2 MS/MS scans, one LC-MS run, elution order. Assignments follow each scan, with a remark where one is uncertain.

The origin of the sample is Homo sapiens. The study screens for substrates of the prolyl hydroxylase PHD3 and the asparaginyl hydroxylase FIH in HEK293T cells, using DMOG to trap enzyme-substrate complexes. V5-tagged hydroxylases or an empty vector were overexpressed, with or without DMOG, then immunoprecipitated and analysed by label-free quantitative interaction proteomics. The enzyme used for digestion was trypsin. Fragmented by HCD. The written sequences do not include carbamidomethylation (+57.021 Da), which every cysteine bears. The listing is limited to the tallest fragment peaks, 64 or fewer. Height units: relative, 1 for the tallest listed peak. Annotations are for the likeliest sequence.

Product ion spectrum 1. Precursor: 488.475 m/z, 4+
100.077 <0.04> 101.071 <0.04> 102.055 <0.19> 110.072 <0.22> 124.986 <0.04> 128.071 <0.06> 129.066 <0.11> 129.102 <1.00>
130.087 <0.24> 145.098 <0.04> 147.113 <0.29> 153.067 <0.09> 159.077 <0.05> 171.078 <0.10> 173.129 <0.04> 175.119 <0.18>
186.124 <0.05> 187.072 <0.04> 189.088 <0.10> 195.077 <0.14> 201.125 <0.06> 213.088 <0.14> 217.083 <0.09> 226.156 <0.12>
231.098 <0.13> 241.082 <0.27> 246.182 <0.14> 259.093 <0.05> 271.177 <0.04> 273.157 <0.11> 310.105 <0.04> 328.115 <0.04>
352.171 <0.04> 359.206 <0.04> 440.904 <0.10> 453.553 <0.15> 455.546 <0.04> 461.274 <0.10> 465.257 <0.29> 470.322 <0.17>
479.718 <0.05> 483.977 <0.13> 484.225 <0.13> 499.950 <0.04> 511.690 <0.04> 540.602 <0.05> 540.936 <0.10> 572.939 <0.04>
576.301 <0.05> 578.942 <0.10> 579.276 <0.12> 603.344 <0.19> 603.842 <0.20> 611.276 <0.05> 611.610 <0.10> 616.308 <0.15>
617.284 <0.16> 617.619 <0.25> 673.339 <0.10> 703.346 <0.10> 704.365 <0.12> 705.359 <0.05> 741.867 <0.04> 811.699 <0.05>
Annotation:
- y1 +K, 147.113
- y2 +V, 246.182
- y4 +TN, 461.274
- y5 +D, 576.301
- y6 +Q, 704.365
- y8++ +PK, 465.257
- y12++, 673.339
- y13++ +H, 741.867
- y14+++ +H, 540.602
- y15+++ +D, 578.942
- y16+++ +D, 617.284
- b2 +TD, 217.083
- b9++, 511.690
- y1-H2O, 129.102
- y1-NH3, 130.087
- a2, 189.088
- prec-H2O++++, 483.977
- prec-NH3++++, 484.225
- imm(Q), 101.071
- imm(E), 102.055
- imm(H), 110.072
- y15+++ iso1, 579.276
- y16+++ iso1, 617.619
Best candidate: TDDHHGTEEPKQDTNVK (confident, 99%)
Protein: Zinc finger protein 281 (ZNF281, Q9Y2X9) | Order taken from the database: G6-E9, P10-K11, T14-N15

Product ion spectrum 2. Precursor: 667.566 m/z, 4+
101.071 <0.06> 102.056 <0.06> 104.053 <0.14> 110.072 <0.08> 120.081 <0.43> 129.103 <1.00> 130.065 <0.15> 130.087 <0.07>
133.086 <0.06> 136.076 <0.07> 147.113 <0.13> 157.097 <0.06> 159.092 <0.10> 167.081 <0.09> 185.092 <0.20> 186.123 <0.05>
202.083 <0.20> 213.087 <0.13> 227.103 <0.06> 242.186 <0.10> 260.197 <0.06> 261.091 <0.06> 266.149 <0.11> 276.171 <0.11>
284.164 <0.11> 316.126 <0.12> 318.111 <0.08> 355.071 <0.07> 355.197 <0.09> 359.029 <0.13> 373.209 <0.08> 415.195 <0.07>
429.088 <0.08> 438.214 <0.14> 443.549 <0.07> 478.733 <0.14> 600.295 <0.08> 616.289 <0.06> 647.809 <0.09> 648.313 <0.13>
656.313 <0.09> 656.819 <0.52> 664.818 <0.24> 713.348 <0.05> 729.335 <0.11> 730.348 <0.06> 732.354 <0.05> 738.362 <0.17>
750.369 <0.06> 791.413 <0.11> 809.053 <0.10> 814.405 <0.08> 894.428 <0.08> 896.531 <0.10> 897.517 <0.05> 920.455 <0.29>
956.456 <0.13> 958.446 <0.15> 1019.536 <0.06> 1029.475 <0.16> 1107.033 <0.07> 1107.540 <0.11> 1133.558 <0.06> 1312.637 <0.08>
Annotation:
- y1 +K, 147.113
- y5, 600.295
- y6 +E, 729.335
- y8 +TQ, 958.446
- y9 +A, 1029.475
- y12 +PSV, 1312.637
- y12++, 656.819
- y12+++, 438.214
- y13++ +L, 713.348
- b2 +FK, 276.171
- y1-H2O, 129.103
- y1-NH3, 130.087
- y12-H2O++, 647.809
- y12-NH3++, 648.313
- internal GLPS, 355.197
- imm(Q), 101.071
- imm(E), 102.056
- imm(M), 104.053
- imm(H), 110.072
- imm(F), 120.081
- imm(W), 159.092
Best candidate: FKQWTSMM[Oxidation]EGLPSVATQEANMHK (tentative, 45%); or FKQWTSM[Oxidation]MEGLPSVATQEANMHK (tentative, 45%)
Protein: Trinucleotide repeat-containing gene 6B protein (TNRC6B, Q9UPQ9)